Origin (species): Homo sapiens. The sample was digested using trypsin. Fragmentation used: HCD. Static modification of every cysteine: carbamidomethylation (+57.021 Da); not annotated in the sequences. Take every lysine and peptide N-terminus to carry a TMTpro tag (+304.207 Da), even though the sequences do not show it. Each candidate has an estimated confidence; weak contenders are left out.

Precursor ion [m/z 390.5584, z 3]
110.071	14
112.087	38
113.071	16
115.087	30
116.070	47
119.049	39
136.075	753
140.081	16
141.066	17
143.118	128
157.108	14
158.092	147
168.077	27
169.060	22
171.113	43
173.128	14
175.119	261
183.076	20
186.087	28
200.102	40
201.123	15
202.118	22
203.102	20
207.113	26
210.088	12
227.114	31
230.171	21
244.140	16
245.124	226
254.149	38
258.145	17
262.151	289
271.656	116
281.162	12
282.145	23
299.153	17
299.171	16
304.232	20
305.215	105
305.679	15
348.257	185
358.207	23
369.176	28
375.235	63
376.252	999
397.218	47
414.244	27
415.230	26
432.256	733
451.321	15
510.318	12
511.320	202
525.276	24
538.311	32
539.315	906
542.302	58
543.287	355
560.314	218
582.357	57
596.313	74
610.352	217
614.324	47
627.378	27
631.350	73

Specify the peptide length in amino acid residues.
Residues: 8.

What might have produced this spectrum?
{"AYAQGISR": "high, 99%"}

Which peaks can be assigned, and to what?
376.25 b1
539.32 b2
136.08 Imm-Y
432.26 y4
543.29 y5-NH3
262.15 y2
175.12 y1
245.12 y2-NH3
560.31 y5
610.35 b3
511.32 a2
348.26 a1
158.09 y1-NH3
143.12 int. GI-CO
271.66 y5-H2O++
305.22 tag ion
631.35 y6
375.24 y3
542.30 y5-H2O
582.36 a3
614.32 y6-NH3
171.11 int. GI
200.10 int. AQ
112.09 Imm-R-NH3
186.09 int. QG
414.24 y4-H2O
415.23 y4-NH3
358.21 y3-NH3
258.15 int. GIS
299.17 int. QGI
244.14 y2-H2O
201.12 int. IS
173.13 int. IS-CO
157.11 y1-H2O

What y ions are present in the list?
y1, y2, y3, y4, y5 and y6.